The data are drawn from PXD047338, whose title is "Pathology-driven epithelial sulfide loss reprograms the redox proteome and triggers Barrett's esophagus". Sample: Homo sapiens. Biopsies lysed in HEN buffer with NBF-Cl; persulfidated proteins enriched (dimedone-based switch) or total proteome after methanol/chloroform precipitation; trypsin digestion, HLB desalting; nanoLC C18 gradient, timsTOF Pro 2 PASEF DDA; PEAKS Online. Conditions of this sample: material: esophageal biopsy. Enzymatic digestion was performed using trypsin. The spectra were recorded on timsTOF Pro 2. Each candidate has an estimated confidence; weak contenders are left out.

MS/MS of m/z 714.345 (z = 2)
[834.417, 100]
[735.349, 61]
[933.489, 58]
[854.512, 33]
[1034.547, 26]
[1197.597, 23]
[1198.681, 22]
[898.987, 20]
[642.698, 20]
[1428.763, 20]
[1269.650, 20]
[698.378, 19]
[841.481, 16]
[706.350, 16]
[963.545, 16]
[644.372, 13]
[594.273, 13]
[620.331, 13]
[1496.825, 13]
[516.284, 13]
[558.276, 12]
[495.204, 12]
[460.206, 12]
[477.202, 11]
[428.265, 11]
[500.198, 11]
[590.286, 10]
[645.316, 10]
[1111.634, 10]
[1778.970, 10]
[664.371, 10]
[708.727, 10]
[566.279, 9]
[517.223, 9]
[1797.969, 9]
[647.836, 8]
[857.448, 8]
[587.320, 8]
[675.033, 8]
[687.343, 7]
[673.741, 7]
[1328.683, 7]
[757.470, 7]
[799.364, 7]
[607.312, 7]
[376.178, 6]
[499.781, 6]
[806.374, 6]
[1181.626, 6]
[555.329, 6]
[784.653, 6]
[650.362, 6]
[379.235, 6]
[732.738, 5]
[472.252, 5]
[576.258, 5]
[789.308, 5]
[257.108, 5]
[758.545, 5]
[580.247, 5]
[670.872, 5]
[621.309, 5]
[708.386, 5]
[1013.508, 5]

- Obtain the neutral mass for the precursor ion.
  The calculation (m/z − 1.00728) × 2 returns 1426.675 Da.

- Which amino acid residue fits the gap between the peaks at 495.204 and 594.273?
  Subtraction gives 99.069, which matches the residue mass of valine (V) (99.068).

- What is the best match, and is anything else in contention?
  TEYTVVDESSVAK - 99%

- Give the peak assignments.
  477.202 [b4-H2O], 495.204 [b4], 566.279 [a5], 576.258 [b5-H2O], 594.273 [b5], 620.331 [y6], 735.349 [y7], 834.417 [y8], 933.489 [y9], 1034.547 [y10], 1197.597 [y11]

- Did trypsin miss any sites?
  None were missed.